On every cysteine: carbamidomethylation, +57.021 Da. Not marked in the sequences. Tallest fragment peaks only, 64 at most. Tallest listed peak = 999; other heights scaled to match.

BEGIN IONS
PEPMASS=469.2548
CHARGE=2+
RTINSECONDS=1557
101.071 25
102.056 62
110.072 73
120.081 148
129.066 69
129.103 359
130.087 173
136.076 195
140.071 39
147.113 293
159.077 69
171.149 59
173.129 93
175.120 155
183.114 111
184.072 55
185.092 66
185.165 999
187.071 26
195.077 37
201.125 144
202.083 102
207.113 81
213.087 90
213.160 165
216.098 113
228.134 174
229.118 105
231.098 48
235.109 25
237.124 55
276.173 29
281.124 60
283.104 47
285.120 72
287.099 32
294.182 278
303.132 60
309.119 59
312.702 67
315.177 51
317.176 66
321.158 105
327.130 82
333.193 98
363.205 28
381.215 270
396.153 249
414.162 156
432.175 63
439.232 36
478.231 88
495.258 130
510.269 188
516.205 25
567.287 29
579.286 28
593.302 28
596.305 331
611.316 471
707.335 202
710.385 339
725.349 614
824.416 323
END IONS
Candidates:
1) IVETNSFK, very strong
Chemical formula: C42H68N10O14
Theoretical neutral mass: 936.4916 Da
Precursor mass error: +3.6 ppm
Share of listed intensity explained: 61%
Bond coverage: 7 of 7
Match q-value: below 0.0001
Source protein: FecR protein domain-containing protein (HMPREF9195_01861, A0AA87TEE5)
Residues: 455-462
Order not shown by the fragments: none
Peak identities:
y1	147.113
y2	294.182
y3	381.215
y4	495.258
y5	596.305
y6	725.349
y7	824.416
b2	213.160
y1-H2O	129.103
y1-NH3	130.087
y2-H2O	276.173
y3-H2O	363.205
y4-NH3	478.231
y6-H2O	707.335
a2	185.165
int(NS-H2O)	184.072
int(VE-CO)	201.125
int(NS)	202.083
int(SF-CO)	207.113
int(ET-H2O)	213.087
int(TN)	216.098
int(VE)	229.118
int(ET)	231.098
int(SF)	235.109
int(TNS-H2O)	285.120
int(TNS)	303.132
int(ETNS)	432.175
immonium E	102.056
immonium F	120.081

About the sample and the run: Recorded for this sample: material: cell pellet. Protease used: trypsin. Spectra from Q Exactive.